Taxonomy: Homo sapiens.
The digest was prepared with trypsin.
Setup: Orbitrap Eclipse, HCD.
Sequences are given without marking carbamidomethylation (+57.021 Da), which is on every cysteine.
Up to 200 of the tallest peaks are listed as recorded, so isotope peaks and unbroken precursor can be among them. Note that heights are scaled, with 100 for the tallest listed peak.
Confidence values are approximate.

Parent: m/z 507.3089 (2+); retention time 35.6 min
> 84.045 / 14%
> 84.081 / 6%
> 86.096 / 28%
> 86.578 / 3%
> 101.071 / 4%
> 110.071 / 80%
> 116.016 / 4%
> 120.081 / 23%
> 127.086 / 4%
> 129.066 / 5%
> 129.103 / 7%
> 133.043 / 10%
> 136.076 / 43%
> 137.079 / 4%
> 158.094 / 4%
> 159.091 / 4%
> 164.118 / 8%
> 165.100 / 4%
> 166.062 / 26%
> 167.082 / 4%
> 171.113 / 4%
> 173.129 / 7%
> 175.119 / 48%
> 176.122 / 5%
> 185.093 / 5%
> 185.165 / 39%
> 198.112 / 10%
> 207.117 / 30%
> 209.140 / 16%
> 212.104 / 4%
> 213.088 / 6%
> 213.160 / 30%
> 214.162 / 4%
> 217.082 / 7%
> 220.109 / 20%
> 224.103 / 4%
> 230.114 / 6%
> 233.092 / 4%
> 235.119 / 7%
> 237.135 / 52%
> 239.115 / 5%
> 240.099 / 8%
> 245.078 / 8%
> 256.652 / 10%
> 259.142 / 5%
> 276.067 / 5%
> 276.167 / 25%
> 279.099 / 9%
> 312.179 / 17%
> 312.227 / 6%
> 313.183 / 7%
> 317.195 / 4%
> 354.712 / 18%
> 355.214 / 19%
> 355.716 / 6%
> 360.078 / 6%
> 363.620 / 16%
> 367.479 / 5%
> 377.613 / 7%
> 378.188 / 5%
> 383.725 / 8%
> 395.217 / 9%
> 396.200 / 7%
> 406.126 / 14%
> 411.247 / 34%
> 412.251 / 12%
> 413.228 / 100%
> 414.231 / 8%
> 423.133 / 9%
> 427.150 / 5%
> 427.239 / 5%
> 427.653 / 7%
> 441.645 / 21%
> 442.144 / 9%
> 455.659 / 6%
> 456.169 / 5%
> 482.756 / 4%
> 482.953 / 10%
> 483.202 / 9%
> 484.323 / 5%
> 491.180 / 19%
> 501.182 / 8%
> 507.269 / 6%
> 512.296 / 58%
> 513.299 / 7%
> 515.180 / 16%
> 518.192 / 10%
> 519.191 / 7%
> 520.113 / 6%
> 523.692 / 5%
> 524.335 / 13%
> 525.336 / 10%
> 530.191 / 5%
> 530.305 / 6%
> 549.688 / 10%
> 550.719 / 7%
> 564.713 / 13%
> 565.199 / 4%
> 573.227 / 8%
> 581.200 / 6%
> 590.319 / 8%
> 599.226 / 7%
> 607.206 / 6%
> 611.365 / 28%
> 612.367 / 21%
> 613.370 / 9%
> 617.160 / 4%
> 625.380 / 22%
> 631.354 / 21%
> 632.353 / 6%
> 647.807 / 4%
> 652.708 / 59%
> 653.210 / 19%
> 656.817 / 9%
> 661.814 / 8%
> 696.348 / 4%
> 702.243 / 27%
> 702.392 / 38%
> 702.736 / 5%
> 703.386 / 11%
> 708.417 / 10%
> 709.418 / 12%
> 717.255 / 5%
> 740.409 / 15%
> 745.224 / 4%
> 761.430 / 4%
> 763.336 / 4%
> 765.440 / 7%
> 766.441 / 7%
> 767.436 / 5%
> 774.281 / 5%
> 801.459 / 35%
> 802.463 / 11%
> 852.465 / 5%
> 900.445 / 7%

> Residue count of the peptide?
Residue count: 10.

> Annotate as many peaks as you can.
175.119: y1 +R; 317.195: y3 +AA; 530.305: y5 +NV; 631.354: y6 +T; 702.392: y7 +A; 801.459: y8 +V; 213.160: b2 +VL; 312.227: b3 +V; 158.094: y1-NH3; 185.165: a2; 86.096: imm L/I; 176.122: y1 isotope; 214.162: b2 isotope; 632.353: y6 isotope; 802.463: y8 isotope

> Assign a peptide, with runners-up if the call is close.
VLVATNVAAR (near certain)
Probable second peptide in the scan: QEYDESGPSIVHR/3 at m/z 506.24, with 312.179: y2; 411.247: y3; 524.335: y4; 611.365: y5; 708.417: y6; 765.440: y7; 852.465: y8